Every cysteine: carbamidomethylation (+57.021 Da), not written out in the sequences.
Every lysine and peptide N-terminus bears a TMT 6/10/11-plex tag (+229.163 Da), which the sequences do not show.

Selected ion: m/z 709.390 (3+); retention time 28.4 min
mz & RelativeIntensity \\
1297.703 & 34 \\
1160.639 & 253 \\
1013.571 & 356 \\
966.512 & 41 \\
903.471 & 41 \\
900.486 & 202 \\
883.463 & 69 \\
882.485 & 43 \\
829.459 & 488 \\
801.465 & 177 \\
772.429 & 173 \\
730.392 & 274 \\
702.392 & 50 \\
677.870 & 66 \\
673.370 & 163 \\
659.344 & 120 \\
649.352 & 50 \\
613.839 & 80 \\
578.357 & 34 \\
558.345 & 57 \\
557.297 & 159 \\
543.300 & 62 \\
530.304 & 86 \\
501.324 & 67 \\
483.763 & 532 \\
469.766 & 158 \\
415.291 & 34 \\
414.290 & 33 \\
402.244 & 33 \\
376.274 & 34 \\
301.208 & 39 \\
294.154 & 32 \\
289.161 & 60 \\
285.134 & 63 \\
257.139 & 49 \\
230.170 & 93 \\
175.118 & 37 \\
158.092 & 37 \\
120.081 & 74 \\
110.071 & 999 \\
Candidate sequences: {"TGIGN[Deamidated]GVHFLQLEQIGGR": "99%"}
Modified residues: deamidation on N5
Intensity explained: 92%
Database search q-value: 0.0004
Protein match: Prolactin regulatory element binding (PREB, A0A8V0XWC7)
Species: Gallus gallus
Observed mass: 2125.148 Da
Residues whose order the peaks leave open: T1-I3
Annotated peaks:
110.071: imm(H)
120.081: imm(F)
158.092: y(1)-NH3
175.118: y(1)
230.170: whole tag
257.139: y(5)-NH3^2
285.134: int. HF
289.161: y(3)
294.154: int. GVH
402.244: y(4)
483.763: b(8)^2
501.324: b(3)
530.304: y(5)
557.297: b(9)^2
558.345: b(4)
613.839: b(10)^2
649.352: y(11)^2
659.344: y(6)
673.370: b(5)
677.870: b(11)^2
702.392: a(6)
730.392: b(6)
772.429: y(7)
801.465: a(7)
829.459: b(7)
882.485: y(8)-H2O
883.463: y(8)-NH3
900.486: y(8)
966.512: b(8)
1013.571: y(9)
1160.639: y(10)
1297.703: y(11)

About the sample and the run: Species: Gallus gallus. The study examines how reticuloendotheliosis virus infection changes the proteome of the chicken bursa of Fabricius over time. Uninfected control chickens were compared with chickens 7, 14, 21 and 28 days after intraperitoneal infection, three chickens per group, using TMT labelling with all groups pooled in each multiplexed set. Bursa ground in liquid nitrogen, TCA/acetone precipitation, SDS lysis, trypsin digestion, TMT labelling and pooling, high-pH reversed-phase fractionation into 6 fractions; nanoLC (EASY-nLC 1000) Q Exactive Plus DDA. Conditions of this sample: strain: specific-pathogen-free chicken; material: bursa of Fabricius; fraction: 5. Protein digestion was performed with trypsin. The peptide ions were fragmented by HCD; the mass spectrometer was Q Exactive Plus.